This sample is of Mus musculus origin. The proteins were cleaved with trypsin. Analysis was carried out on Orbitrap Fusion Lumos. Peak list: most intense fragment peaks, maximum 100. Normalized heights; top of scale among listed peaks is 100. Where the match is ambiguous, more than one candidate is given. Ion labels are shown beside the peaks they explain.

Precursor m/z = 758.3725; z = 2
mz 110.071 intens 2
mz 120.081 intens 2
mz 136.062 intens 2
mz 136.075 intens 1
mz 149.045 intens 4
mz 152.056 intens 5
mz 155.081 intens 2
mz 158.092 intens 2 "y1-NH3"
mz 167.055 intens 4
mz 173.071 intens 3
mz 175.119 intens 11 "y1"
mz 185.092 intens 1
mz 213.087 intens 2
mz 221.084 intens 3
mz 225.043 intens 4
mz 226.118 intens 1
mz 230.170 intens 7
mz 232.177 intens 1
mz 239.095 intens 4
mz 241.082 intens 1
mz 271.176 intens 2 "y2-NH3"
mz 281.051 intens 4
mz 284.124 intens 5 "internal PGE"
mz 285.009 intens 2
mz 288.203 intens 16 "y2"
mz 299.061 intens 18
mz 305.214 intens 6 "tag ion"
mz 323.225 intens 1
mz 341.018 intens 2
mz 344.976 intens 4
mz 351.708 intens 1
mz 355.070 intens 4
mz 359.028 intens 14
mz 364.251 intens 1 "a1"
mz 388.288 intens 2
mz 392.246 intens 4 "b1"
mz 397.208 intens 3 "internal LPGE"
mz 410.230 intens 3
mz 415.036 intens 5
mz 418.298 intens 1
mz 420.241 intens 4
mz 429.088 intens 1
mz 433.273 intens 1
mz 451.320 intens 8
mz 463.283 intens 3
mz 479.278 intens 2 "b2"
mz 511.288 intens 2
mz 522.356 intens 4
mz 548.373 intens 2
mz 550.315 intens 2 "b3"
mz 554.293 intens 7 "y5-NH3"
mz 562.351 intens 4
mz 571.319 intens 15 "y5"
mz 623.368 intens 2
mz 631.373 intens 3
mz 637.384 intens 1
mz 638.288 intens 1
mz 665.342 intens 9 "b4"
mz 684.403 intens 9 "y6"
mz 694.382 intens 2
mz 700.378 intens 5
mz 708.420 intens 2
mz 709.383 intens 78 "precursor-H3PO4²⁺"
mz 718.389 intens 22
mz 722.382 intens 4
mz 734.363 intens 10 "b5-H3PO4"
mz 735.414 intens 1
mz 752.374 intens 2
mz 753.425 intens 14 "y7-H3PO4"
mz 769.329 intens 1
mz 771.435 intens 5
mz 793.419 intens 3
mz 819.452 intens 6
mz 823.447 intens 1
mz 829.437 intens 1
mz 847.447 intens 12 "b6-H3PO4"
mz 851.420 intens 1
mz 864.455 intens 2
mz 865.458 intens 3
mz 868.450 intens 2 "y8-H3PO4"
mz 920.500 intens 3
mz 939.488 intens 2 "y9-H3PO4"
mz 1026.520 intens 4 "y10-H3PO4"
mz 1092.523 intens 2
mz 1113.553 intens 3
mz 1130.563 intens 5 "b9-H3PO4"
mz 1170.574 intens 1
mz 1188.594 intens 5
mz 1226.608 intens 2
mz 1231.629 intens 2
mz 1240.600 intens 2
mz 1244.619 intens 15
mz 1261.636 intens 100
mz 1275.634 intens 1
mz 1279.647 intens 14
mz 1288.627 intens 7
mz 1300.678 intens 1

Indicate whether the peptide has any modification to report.
Yes. What should be reported: a TMTpro tag on the N-terminus and phosphorylation on S5.

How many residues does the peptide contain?
Number of residues: 11.

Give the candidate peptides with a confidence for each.
[TMTpro]-SSADS[Phospho]LPGELR
Assignment confidence: 0.99
Next best: -
Further peaks fit a co-eluting peptide: [TMTpro]-GTVC[Carbamidomethyl]AANDFNPDADAK[TMTpro] (3+), giving y1 451.32, b2 463.28, y2 522.36, b3 562.35, y3 637.38, y4 708.42, b4 722.38, b5 793.42, y5 823.45, b6 864.46, y6 920.50, b9 1240.60